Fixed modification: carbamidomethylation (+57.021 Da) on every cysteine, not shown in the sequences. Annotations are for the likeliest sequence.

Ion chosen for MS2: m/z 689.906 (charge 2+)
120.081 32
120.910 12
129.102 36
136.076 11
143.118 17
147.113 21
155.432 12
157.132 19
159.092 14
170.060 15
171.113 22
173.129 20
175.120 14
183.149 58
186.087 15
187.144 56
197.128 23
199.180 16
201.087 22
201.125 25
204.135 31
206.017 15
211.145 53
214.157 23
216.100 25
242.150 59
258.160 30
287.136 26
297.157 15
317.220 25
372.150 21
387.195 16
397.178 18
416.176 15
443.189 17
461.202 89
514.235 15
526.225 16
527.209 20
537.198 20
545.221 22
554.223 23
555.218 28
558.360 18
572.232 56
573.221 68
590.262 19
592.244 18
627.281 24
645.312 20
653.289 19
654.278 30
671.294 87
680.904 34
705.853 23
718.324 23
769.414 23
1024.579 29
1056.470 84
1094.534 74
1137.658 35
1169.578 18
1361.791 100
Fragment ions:
b2: 242.150
y1-H2O: 129.102
y11: 1137.658
parent-H2O^2+: 680.904
y2: 204.135
y10: 1024.579
y3: 317.220
a2: 214.157
y1: 147.113
y6: 558.360
Call: QLLSEHLAGILGK, 0.90
Modified residues: none
Molecular formula: C62H107N17O18
Explained intensity: 16%
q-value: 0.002
Protein match: Cullin-4A (LOC113502053, A0A7E5WGH3)
Position in protein: 327-339
Precursor neutral mass: 1377.797 Da
Order not shown by the fragments: Q1-L2, S4-L7, A8-I10

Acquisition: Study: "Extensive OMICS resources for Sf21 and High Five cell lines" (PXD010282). Species listed for the study: Spodoptera frugiperda and Trichoplusia ni. Protease used: trypsin. These are deconvoluted peaks, so an ion of higher charge, the precursor included, can appear at its 1+ m/z.